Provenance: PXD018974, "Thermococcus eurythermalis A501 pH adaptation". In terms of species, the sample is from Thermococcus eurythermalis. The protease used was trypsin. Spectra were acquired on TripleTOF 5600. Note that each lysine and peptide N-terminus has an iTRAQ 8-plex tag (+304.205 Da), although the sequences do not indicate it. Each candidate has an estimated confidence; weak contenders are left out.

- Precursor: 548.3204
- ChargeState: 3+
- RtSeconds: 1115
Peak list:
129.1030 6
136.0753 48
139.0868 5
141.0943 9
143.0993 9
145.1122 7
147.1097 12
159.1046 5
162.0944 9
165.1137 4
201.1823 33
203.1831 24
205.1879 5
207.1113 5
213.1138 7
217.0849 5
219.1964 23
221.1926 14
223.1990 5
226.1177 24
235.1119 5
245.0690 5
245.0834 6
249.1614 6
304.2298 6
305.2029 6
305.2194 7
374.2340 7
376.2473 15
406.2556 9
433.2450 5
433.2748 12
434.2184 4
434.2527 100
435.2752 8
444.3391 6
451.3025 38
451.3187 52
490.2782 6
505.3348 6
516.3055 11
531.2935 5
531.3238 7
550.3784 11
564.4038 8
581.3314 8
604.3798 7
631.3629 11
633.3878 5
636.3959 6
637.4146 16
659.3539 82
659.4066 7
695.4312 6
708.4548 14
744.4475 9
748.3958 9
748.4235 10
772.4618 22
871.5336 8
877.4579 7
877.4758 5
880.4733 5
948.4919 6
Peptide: EPQIYASVK
Probability correct: 99%
Lower-ranked matches: none
Modifications: only the fixed ones
Theoretical neutral mass: 1641.9551 Da
Mass error: -9.6 ppm
Intensity explained: 48%
Bond coverage: 8 of 8
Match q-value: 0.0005
Source protein: Anhydromevalonate phosphate decarboxylase (TEU_07305, A0A097QUJ5)
Measured neutral mass: 1641.939 Da
Order taken from the database: none
Annotation: y1 451.3187, y2 550.3784, y3 637.4146, y4 708.4548, y5 871.5336, b1 434.2527, b2 531.2935, b3 659.3539, b4 772.4618, a1 406.2556, a3 631.3629, a4 744.4475, internal-PQ 226.1177, Imm-Y 136.0753